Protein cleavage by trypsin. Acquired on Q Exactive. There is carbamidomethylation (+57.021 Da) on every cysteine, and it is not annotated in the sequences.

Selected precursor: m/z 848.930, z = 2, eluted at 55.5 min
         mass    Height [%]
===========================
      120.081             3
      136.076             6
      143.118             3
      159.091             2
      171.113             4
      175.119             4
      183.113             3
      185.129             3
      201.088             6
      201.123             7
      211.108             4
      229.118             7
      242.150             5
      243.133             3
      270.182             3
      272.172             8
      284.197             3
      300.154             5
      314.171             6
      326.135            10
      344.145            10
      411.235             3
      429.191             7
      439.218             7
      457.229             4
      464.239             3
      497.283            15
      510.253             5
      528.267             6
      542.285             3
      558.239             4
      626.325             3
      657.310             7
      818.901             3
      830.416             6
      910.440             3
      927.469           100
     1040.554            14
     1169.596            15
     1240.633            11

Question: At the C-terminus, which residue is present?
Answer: R = arginine.

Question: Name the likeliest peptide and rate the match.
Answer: EVDLAELPGFEPAGPR (prob. 99%)

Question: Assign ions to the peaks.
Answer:
927.469 y9
1169.596 y11
497.283 y5
1040.554 y10
1240.633 y12
344.145 b3
326.135 b3-H2O
272.172 y2
201.123 a2
657.310 b6
229.118 b2
439.218 b4-H2O
314.171 int. LAE
830.416 y8
528.267 b5
201.088 int. AE
300.154 int. DLA
510.253 b5-H2O
457.229 b4
175.119 y1
211.108 b2-H2O
626.325 y6
464.239 y9(2+)
910.440 y9-NH3
185.129 int. LA
120.081 imm(F)
243.133 int. EL